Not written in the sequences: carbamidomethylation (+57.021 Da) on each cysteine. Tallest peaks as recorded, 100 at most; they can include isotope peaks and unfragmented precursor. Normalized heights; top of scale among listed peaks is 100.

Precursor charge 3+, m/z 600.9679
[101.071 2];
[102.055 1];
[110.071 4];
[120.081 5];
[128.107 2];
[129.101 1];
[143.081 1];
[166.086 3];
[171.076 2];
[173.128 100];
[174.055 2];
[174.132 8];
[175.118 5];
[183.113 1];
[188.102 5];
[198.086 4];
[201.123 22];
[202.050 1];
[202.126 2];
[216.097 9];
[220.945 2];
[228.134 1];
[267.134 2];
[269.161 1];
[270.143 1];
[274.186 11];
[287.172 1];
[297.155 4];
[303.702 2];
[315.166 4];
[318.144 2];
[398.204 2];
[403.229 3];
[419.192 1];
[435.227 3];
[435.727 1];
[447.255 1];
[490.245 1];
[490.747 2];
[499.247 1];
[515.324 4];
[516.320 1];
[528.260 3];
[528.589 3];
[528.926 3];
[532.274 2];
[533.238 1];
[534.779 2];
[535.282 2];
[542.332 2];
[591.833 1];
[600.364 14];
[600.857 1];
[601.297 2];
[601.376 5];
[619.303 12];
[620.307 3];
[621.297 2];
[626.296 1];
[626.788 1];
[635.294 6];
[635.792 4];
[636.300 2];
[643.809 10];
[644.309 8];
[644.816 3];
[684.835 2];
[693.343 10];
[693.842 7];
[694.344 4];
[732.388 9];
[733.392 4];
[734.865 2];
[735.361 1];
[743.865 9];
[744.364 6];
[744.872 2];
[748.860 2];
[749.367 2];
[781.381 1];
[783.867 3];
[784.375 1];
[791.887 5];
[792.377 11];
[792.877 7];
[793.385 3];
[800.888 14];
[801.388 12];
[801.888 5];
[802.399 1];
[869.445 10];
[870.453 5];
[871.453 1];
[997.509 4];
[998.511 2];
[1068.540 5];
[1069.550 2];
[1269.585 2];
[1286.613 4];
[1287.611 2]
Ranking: {"SLNTVW(diox)AQHLSEEVR": "90%"}
Modified residues: dioxidation on W6
Error: +0.9 ppm
Precursor neutral mass: 1799.882 Da
Residues whose order the peaks leave open: S1-L2
Assignments:
m/z 175.12: y1
m/z 274.19: y2
m/z 403.23: y3
m/z 532.27: y4
m/z 619.30: y5
m/z 732.39: y6
m/z 869.45: y7
m/z 435.23: y7++
m/z 997.51: y8
m/z 1068.54: y9
m/z 534.78: y9++
m/z 1286.61: y10
m/z 643.81: y10++
m/z 693.34: y11++
m/z 743.87: y12++
m/z 800.89: y13++
m/z 201.12: b2
m/z 315.17: b3
m/z 490.75: y8-NH3++
m/z 1269.59: y10-NH3
m/z 635.29: y10-NH3++
m/z 684.84: y11-NH3++
m/z 734.87: y12-H2O++
m/z 791.89: y13-H2O++
m/z 792.38: y13-NH3++
m/z 183.11: b2-H2O
m/z 297.16: b3-H2O
m/z 398.20: b4-H2O
m/z 173.13: a2
m/z 287.17: a3
m/z 188.10: int(NT-CO)
m/z 198.09: int(NT-H2O)
m/z 216.10: int(NT)
m/z 228.13: int(LN)
m/z 318.14: int(VW(diox))
m/z 419.19: int(TVW(diox))
m/z 533.24: int(NTVW(diox))
m/z 101.07: Q immonium
m/z 102.06: E immonium
m/z 110.07: H immonium
m/z 174.13: a2 iso1
m/z 202.13: b2 iso1
m/z 435.73: y7++ iso1
m/z 535.28: y9++ iso1
m/z 620.31: y5 iso1
m/z 635.79: y10-NH3++ iso1
m/z 644.31: y10++ iso1
m/z 644.82: y10++ iso2
m/z 693.84: y11++ iso1
m/z 694.34: y11++ iso2
m/z 733.39: y6 iso1
m/z 735.36: y12-H2O++ iso1
m/z 744.36: y12++ iso1
m/z 744.87: y12++ iso2
m/z 792.88: y13-NH3++ iso1
m/z 793.39: y13-NH3++ iso2
m/z 801.39: y13++ iso1
m/z 801.89: y13++ iso2
m/z 870.45: y7 iso1
m/z 871.45: y7 iso2
m/z 998.51: y8 iso1
m/z 1069.55: y9 iso1
m/z 1287.61: y10 iso1

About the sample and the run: The sample was obtained from Arabidopsis thaliana. Recorded for this sample: material: anthers; time: flower stage 12-15; genotype: wild type; extract: anti-GFP immunoprecipitation. Digestion: trypsin. Acquisition: HCD on LTQ.